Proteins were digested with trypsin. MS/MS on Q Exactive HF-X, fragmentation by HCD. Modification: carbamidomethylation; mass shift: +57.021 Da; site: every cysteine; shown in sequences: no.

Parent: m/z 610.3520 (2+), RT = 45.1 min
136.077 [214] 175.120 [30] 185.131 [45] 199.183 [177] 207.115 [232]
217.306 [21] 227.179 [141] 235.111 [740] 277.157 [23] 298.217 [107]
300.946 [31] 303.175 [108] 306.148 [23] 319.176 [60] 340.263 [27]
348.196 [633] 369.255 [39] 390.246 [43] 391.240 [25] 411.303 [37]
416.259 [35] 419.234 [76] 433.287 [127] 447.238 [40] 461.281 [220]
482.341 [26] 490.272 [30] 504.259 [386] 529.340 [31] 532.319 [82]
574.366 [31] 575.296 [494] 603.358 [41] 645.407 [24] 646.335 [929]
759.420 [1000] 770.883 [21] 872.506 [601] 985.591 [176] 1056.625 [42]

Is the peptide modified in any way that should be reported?
No modification to report.

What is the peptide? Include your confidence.
YAIILAAGQGSR
Confidence: near certain, 99%

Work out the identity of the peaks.
Y immonium = 136.08; y1+ = 175.12; AI internal = 185.13; II-CO internal = 199.18; a2+ = 207.12; II internal = 227.18; b2+ = 235.11; AII internal = 298.22; y3+ = 319.18; IIL internal = 340.26; b3+ = 348.20; ILAA internal = 369.26; AIIL internal = 411.30; a4+ = 433.29; y4+ = 447.24; b4+ = 461.28; y5+ = 504.26; b5+ = 574.37; y6+ = 575.30; b6+ = 645.41; y7+ = 646.34; y8+ = 759.42; y9+ = 872.51; y10+ = 985.59; y11+ = 1056.63